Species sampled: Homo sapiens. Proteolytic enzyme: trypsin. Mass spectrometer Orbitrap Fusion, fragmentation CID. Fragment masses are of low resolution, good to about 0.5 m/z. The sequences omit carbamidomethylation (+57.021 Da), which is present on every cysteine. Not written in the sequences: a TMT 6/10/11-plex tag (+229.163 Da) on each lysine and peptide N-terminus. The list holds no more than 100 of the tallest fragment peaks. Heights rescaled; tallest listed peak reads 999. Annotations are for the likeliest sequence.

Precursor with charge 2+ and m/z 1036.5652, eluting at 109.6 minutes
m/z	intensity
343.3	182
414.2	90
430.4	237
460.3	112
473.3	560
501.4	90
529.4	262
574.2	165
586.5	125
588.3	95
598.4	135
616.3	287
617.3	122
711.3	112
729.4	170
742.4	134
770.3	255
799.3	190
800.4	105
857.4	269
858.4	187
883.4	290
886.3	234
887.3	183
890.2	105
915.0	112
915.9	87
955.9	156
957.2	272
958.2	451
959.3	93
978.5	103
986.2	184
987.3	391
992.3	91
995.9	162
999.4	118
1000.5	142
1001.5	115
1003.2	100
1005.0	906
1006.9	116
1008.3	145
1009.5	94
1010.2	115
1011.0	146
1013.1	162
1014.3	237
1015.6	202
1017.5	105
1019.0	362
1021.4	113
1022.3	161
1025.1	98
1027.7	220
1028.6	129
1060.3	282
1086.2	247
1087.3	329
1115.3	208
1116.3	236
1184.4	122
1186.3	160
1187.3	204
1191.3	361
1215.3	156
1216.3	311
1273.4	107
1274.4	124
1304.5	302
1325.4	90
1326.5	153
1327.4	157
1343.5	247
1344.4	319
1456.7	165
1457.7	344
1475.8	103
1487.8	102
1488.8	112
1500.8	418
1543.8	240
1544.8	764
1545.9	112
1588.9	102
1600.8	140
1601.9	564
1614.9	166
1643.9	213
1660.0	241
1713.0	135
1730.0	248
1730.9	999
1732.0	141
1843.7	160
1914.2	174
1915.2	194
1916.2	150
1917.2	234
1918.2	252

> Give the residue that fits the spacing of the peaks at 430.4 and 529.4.
The difference is 99.0, which corresponds to valine (V), residue mass 99.1.

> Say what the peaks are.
{"y4": 414.2, "y8": 742.4, "y9 +G": 799.3, "y10 +S": 886.3, "y14": 1343.5, "y15 +L": 1456.7, "y16 +S": 1543.8, "b2 +IS": 430.4, "b3 +V": 529.4, "b4 +S": 616.3, "b5 +L": 729.4, "b6 +Q": 857.4, "b5-18": 711.3, "b13-17": 1457.7, "a3": 501.4, "a4": 588.3, "b1 or y3": 343.3, "y6 or b4-18": 598.4, "b16 or y18": 1730.0, "p-18(2+)": 1027.7, "b4+i": 617.3, "y9+i": 800.4, "b6+i": 858.4}

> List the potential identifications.
ISVSLQEEASGGSLAAPAR
Confidence: 0.99
Could also be: none close

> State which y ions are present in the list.
y4, y8, y9, y10, y14, y15 and y16.

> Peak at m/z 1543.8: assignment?
m/z 1543.8, ion y16, the last 16 residues (SLQEEASGGSLAAPAR), charge 1+.